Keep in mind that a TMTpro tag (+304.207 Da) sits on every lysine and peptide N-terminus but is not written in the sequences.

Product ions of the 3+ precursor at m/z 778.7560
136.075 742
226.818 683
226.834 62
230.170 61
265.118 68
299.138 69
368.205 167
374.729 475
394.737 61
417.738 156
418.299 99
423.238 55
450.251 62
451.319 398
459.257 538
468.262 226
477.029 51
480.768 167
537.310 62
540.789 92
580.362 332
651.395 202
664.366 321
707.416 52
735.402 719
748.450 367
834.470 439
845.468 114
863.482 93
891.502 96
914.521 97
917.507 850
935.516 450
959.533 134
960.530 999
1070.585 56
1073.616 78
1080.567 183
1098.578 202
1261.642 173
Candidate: LMDAVTYYLPS[Formyl]PAEK
Certainty: 0.90
Modifications: formylation on S11 | Elemental formula: C95[13C]14H170N18[15N]4O31S | Calculated monoisotopic mass: 2333.2474 Da | Precursor mass error: -0.5 ppm | Backbone bonds with an ion: 13 of 14 | Species: Bdellovibrio bacteriovorus | Measured neutral mass: 2333.246 Da
Annotation: Imm-Y = 136.075, int TY = 265.118, y4^2 = 374.729, b1 = 418.299, y5-H2O^2 = 423.238, y1 = 451.319, y6^2 = 480.768, y7^2 = 537.310, y2 = 580.362, y3 = 651.395, b3 = 664.366, b4 = 735.402, y4 = 748.450, b5 = 834.470, y5-H2O = 845.468, y5 = 863.482, b6-H2O = 917.507, b6 = 935.516, y6 = 960.530, a7 = 1070.585, y7 = 1073.616, b7-H2O = 1080.567, b7 = 1098.578, b8 = 1261.642

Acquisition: The proteins underwent trypsin digestion. The instrument in this experiment was Orbitrap Fusion Lumos.